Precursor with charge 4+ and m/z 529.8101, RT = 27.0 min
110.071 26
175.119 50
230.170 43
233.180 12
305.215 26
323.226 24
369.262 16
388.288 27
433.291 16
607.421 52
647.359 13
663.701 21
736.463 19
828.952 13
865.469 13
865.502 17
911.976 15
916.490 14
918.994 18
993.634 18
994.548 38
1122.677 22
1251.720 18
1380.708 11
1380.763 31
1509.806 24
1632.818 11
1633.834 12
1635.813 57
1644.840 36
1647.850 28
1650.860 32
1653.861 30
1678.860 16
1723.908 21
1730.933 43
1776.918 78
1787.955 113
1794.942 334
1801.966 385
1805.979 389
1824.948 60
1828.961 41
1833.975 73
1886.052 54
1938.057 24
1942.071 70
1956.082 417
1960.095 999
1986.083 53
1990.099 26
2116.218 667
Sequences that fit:
* (+304.21)-K(+304.21)QQEEEEK(+304.21)R | highly likely, 90%
Formula: C72[13C]21H157N19[15N]6O29
Theoretical neutral mass: 2115.2106 Da
Precursor mass error: +0.3 ppm
Source protein: MAP7 domain-containing protein 2 (Map7d2, D4A4L4)
Species: Rattus norvegicus
Measured neutral mass: 2115.211 Da
Residues the ladder does not order: none
Labelled peaks:
- 175.12: y1+
- 305.22: cleaved tag
- 369.26: b1++
- 433.29: b2++
- 607.42: y2+
- 736.46: y3+
- 865.50: y4+
- 993.63: b3+
- 994.55: y5+
- 1122.68: b4+
- 1251.72: b5+
- 1380.76: b6+
- 1509.81: b7+
- 2116.22: precursor+

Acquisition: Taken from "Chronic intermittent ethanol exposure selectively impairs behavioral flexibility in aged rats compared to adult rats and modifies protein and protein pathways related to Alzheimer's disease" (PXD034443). This one is from Rattus norvegicus. Sample conditions: material: hippocampus; time: young adult (8 weeks old at start); tmt mix: ethanol gavage and water gavage rats; fraction: 1. For digestion, trypsin was used. Data were collected on Q Exactive HF.